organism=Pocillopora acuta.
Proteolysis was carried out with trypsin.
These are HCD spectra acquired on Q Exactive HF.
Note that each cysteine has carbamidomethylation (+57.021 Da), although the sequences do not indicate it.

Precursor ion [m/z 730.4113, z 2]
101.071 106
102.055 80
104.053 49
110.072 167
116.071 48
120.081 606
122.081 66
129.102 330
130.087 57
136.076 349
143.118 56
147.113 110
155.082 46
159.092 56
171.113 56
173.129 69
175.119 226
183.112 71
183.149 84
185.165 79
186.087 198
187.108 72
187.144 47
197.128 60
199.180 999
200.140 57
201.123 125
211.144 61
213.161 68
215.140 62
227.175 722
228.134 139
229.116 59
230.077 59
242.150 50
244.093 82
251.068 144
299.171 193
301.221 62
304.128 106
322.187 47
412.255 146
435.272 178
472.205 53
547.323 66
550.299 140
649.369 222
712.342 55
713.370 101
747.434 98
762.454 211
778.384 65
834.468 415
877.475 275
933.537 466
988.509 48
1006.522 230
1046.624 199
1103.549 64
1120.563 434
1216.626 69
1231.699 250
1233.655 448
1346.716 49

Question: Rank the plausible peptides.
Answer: ILLNEDIVDLFR (firm, 99%)

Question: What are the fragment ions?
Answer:
  199.180 a2
  227.175 b2
  120.081 imm(F)
  1233.655 y10
  1120.563 y9
  877.475 y7
  1006.522 y8
  175.119 y1
  649.369 y5
  762.454 y6
  435.272 y3
  550.299 y4
  228.134 int. LN
  201.123 int. DI-CO
  244.093 int. NE
  102.055 imm(E)
  185.165 int. IV-CO
  1216.626 y10-NH3
  213.161 int. IV
  229.116 int. DI
  200.140 int. LN-CO
  472.205 int. LNED
  988.509 y8-H2O
  322.187 y2
Looks chimeric with: LIGQIVSSITASLR, charge 2, m/z 729.44; its peaks: b4 412.255, y5 547.323, y7 747.434, y8 834.468, y9 933.537, y10 1046.624, y12 1231.699